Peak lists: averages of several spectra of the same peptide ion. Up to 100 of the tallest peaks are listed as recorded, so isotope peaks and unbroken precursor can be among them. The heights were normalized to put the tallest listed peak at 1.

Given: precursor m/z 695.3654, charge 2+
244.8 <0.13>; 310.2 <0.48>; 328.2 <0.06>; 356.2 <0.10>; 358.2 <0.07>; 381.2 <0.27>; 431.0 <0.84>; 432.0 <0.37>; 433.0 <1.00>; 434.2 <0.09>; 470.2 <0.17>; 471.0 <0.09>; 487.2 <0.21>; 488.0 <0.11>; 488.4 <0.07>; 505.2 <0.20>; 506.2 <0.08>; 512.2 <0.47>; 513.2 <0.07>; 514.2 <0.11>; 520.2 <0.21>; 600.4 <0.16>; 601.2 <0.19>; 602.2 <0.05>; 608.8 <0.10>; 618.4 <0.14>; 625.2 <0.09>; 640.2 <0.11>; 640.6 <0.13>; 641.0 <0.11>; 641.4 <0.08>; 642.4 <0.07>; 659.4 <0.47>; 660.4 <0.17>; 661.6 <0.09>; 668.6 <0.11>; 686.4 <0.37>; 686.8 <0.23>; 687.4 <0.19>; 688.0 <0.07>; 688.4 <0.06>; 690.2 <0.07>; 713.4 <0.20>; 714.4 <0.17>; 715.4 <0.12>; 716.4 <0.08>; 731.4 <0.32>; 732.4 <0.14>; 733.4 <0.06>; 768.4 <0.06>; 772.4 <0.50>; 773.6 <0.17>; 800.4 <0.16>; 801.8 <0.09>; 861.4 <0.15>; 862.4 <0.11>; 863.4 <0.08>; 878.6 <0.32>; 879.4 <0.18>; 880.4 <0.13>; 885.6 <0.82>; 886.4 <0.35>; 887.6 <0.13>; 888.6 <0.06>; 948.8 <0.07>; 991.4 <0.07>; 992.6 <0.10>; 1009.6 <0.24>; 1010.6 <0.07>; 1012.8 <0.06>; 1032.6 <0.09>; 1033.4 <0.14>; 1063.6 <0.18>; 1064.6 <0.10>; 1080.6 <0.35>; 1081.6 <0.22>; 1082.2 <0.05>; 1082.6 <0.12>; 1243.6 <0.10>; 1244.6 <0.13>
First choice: GVNSFLIFMAYK - 99%
PTMs: none | Chemical formula: C67H100N14O16S | Calculated monoisotopic mass: 1388.7162 Da | Explained intensity: 53% | Residues whose order the peaks leave open: G1-S4
Assigned peaks: 310.2: y2; 358.2: b4; 381.2: y3; 487.2: b5-H2O; 505.2: b5; 506.2: b5 isotope; 512.2: y4; 513.2: y4 isotope; 600.4: b6-H2O; 618.4: b6; 659.4: y5; 660.4: y5 isotope; 686.4: precursor-H2O²⁺; 713.4: b7-H2O; 731.4: b7; 732.4: b7 isotope; 772.4: y6; 773.6: y6 isotope; 861.4: b8-NH3; 878.6: b8; 879.4: b8 isotope; 885.6: y7; 886.4: y7 isotope; 991.4: b9-H2O; 992.6: b9-NH3; 1009.6: b9; 1010.6: b9 isotope; 1032.6: y8; 1063.6: b10-NH3; 1064.6: b10-NH3 isotope; 1080.6: b10; 1081.6: b10 isotope; 1243.6: b11

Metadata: The sample comes from Danio rerio. Fragmentation mode: CID. Fragment m/z values are accurate only to about 0.5.